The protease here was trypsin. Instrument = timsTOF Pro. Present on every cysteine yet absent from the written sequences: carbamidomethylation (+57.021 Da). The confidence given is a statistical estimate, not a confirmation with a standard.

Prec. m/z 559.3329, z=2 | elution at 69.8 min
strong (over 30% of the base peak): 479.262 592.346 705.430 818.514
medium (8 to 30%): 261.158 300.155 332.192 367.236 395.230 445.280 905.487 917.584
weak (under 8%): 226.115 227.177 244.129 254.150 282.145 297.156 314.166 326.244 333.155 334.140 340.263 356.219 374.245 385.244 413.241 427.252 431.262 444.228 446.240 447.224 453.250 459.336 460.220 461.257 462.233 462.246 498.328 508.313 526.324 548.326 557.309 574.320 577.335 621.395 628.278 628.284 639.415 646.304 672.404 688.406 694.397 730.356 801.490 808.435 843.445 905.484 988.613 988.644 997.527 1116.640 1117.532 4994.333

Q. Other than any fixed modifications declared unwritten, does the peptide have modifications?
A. No, none.

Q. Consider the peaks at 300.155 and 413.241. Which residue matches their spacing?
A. Spacing 113.086 -> leucine or isoleucine (L/I), residue mass 113.084.

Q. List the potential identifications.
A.
#1 EAVLLIFANK [99%]

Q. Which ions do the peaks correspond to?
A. 227.18 = LL internal, 244.13 = y2-NH3, 261.16 = y2, 282.15 = b3-H2O, 300.16 = b3, 326.24 = VLL internal, 332.19 = y3, 333.16 = FAN internal, 374.25 = LIF internal, 385.24 = a4, 395.23 = b4-H2O, 413.24 = b4, 445.28 = LIFA internal, 446.24 = IFAN internal, 462.23 = y4-NH3, 479.26 = y4, 498.33 = a5, 508.31 = b5-H2O, 526.32 = b5, 592.35 = y5, 621.40 = b6-H2O, 688.41 = y6-NH3, 705.43 = y6, 801.49 = y7-NH3, 818.51 = y7, 917.58 = y8, 988.61 = y9